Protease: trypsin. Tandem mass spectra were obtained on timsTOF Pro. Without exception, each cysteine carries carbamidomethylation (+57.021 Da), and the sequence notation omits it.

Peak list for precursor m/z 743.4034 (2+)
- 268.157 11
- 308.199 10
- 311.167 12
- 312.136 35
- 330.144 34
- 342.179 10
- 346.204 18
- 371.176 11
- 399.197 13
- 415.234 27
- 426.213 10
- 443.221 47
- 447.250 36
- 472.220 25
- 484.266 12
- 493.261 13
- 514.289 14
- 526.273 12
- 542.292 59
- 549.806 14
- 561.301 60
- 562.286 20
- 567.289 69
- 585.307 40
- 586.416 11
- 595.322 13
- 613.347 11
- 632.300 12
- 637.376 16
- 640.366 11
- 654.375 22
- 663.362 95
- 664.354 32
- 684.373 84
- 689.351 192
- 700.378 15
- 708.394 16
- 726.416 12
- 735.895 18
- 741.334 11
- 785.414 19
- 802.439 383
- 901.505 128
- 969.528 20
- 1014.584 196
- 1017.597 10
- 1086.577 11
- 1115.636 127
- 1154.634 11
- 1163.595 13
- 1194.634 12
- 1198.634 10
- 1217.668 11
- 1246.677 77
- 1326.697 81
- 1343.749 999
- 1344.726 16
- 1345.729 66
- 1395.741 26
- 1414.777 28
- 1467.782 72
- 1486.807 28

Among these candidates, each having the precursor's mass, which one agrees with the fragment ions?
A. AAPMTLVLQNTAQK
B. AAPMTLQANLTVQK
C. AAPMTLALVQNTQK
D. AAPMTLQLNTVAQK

Candidate A. Matching the b and y ions to the spectrum gives 15 for A, 9 for B, 9 for C and 10 for D.

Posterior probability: 99%
Peaks accounted for: internal-PMT-H2O at 312.136; internal-PMT at 330.144; y3 at 346.204; b4 at 371.176; y4 at 447.250; b5 at 472.220; y10-NH3^2 at 549.806; y5 at 561.301; b6-H2O at 567.289; b6 at 585.307; y12-H2O^2 at 663.362; b7 at 684.373; y6 at 689.351; y7-NH3 at 785.414; y7 at 802.439; y8 at 901.505; y9 at 1014.584; y10 at 1115.636; b12-NH3 at 1194.634; y11 at 1246.677; y12-NH3 at 1326.697; y12 at 1343.749; y13 at 1414.777